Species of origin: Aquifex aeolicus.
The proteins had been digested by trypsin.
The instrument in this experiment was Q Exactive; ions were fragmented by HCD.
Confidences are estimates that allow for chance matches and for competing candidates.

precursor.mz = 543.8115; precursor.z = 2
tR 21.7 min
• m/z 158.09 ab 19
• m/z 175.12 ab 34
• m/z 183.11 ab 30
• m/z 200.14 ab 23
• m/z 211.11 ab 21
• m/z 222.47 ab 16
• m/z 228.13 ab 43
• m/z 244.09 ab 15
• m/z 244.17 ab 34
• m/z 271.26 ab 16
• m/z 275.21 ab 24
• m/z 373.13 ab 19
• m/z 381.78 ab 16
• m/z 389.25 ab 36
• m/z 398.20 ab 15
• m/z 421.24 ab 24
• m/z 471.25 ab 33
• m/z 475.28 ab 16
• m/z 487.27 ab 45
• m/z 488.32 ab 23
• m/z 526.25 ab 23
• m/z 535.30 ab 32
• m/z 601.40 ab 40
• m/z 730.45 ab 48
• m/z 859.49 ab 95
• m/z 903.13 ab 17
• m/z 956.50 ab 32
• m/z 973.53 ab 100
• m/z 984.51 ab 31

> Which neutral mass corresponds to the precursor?
Multiplying (m/z − 1.00728) by 2 gives a neutral mass of 1085.608 Da.

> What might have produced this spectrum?
INEELVNKK
Chance of being right: 99%

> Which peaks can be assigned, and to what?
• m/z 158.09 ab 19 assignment unknown
• m/z 175.12 ab 34 assignment unknown
• m/z 183.11 ab 30 assignment unknown
• m/z 200.14 ab 23 assignment a2
• m/z 211.11 ab 21 assignment b2-NH3
• m/z 222.47 ab 16 assignment unknown
• m/z 228.13 ab 43 assignment b2
• m/z 244.09 ab 15 assignment NE internal
• m/z 244.17 ab 34 assignment unknown
• m/z 271.26 ab 16 assignment unknown
• m/z 275.21 ab 24 assignment y2
• m/z 373.13 ab 19 assignment NEE internal
• m/z 381.78 ab 16 assignment unknown
• m/z 389.25 ab 36 assignment y3
• m/z 398.20 ab 15 assignment unknown
• m/z 421.24 ab 24 assignment y7-H2O++
• m/z 471.25 ab 33 assignment EELV internal
• m/z 475.28 ab 16 assignment unknown
• m/z 487.27 ab 45 assignment y8++
• m/z 488.32 ab 23 assignment y4
• m/z 526.25 ab 23 assignment unknown
• m/z 535.30 ab 32 assignment parent-NH3++
• m/z 601.40 ab 40 assignment y5
• m/z 730.45 ab 48 assignment y6
• m/z 859.49 ab 95 assignment y7
• m/z 903.13 ab 17 assignment unknown
• m/z 956.50 ab 32 assignment y8-NH3
• m/z 973.53 ab 100 assignment y8
• m/z 984.51 ab 31 assignment unknown

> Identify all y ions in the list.
y2, y3, y4, y5, y6, y7 and y8.

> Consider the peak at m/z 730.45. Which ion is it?
m/z 730.45 = y6; the last 6 residues (ELVNKK), charge 1+.

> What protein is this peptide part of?
Probable glycine dehydrogenase (decarboxylating) subunit 2 (gcvPB, O67740), residues 82 to 90.

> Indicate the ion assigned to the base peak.
m/z 973.53 is labelled y8, which refers to the last 8 residues (NEELVNKK), charge 1+.